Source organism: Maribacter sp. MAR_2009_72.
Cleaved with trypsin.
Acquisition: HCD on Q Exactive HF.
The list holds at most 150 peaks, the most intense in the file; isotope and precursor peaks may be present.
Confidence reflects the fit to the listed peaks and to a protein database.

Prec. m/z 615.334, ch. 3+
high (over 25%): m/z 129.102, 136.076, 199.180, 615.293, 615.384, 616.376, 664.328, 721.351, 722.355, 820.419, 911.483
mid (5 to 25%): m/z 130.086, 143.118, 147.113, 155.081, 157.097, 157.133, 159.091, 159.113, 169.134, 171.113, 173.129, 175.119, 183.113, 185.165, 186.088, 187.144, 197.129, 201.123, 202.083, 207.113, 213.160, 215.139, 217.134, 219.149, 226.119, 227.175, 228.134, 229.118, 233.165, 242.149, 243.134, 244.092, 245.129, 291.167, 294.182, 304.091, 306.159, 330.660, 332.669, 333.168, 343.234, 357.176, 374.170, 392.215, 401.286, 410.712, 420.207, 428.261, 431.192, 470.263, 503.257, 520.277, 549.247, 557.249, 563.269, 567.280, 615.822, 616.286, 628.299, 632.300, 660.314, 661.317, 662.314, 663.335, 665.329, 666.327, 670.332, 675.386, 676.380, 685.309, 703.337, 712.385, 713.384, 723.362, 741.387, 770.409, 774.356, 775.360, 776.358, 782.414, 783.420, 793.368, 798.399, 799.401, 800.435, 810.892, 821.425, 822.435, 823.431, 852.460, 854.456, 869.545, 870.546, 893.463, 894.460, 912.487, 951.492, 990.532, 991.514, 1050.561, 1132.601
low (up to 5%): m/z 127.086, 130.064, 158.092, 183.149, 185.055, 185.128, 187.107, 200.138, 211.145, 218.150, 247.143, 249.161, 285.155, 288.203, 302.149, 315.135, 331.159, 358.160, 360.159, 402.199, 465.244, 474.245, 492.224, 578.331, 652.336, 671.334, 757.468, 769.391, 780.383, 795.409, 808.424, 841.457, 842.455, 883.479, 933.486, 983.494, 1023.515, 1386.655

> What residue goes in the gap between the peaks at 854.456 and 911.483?
Peak-to-peak difference 57.027; matches glycine (G), residue mass 57.021.

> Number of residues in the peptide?
A total of 18 residues.

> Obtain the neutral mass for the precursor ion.
That works out to 1842.980 Da: (m/z − 1.00728) × 3.

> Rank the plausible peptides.
IIDQLEAAGIVGPFEGSK
Confidence: near certain, 99%

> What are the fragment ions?
* 129.102 = y1-18
* 130.086 = y1-17
* 147.113 = y1
* 199.180 = a2
* 227.175 = b2
* 242.149 = int(AGI)
* 291.167 = y3
* 302.149 = int(GPF)
* 332.669 = y6^2
* 333.168 = y6^2+i
* 357.176 = int(IDQ)
* 374.170 = int(PFE)
* 402.199 = y4-18
* 410.712 = y8^2
* 420.207 = y4
* 431.192 = int(GPFE)
* 470.263 = b4
* 567.280 = y5
* 664.328 = y6
* 665.329 = y6+i
* 666.327 = y6+2i
* 703.337 = y7-18
* 712.385 = b6
* 713.384 = b6+i
* 721.351 = y7
* 722.355 = y7+i
* 723.362 = y7+2i
* 783.420 = b7
* 820.419 = y8
* 821.425 = y8+i
* 822.435 = y8+2i
* 823.431 = y8+3i
* 854.456 = b8
* 893.463 = b9-18
* 894.460 = b9-18+i
* 911.483 = b9
* 912.487 = b9+i
* 933.486 = y9
* 990.532 = y10
* 1132.601 = y12